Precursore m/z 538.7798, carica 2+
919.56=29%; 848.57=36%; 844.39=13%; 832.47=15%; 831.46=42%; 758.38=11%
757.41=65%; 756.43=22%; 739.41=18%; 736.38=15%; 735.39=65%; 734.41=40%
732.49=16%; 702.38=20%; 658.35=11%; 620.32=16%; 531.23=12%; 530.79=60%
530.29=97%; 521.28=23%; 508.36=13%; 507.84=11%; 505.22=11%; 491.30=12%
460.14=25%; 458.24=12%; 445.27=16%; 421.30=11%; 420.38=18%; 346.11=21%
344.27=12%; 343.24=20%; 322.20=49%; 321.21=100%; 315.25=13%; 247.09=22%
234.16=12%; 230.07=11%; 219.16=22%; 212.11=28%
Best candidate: GTALDQAVSSK - 99%
Theoretical neutral mass: 1075.5510 Da
Precursor mass error: -5.5 ppm
Matched intensity: 29%
Backbone bonds with an ion: 7 of 10
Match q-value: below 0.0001
Protein's organism: Prymnesium parvum
Observed mass: 1075.545 Da
Annotated peaks: 212.11 [b3-H2O]; 230.07 [b3]; 234.16 [y2]; 315.25 [a4]; 321.21 [y3]; 343.24 [b4]; 420.38 [y4]; 458.24 [b5]; 491.30 [y5]; 734.41 [y7]; 739.41 [b8-NH3]; 756.43 [b8]

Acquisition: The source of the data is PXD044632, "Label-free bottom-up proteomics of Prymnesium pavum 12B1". This sample is of Prymnesium parvum origin. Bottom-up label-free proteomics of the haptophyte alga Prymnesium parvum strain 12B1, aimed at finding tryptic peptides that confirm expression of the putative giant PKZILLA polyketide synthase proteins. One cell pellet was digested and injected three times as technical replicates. Experimental condition: strain: 12B1; material: lyophilized cell pellet; extract: tryptic peptides (urea/SDS lysate). Protease: trypsin. Spectra from Orbitrap Fusion, fragmentation method CID. Fragment tolerance: 0.5 m/z.